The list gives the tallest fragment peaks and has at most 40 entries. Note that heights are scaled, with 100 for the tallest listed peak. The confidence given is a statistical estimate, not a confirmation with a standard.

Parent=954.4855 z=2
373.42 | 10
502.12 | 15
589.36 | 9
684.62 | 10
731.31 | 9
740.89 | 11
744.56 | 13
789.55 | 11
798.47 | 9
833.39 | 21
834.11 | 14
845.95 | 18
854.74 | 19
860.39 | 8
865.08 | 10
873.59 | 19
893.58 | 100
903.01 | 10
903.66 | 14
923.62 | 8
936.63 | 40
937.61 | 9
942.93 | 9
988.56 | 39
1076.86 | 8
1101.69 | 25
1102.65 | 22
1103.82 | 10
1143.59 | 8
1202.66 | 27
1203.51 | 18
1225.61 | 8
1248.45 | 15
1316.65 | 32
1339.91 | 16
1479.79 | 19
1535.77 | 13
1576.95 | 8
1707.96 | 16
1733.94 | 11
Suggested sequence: TVLDYNTLDEELEVVR
Estimated probability: 0.99
Modifications: none
Formula: C83H134N20O31
Precursor error: +2.1 ppm
Share of listed intensity explained: 41%
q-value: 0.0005
Precursor neutral mass: 1906.956 Da
Order not shown by the fragments: T1-V2, L3-D4, E11-E13
Peak assignments: 373.42 y3, 744.56 y6, 854.74 y14^2, 873.59 y7, 988.56 y8, 1101.69 y9, 1102.65 y9 isotope, 1202.66 y10, 1203.51 y10 isotope, 1316.65 y11, 1479.79 y12, 1535.77 b13, 1707.96 y14, 1733.94 b15

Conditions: Organisms in this study: Bathymodiolus thermophilus and Bathymodiolus azoricus. The sample: material: gill tissue. The sample was digested using trypsin. Fragments were measured at unit resolution, so match them within 0.5 m/z.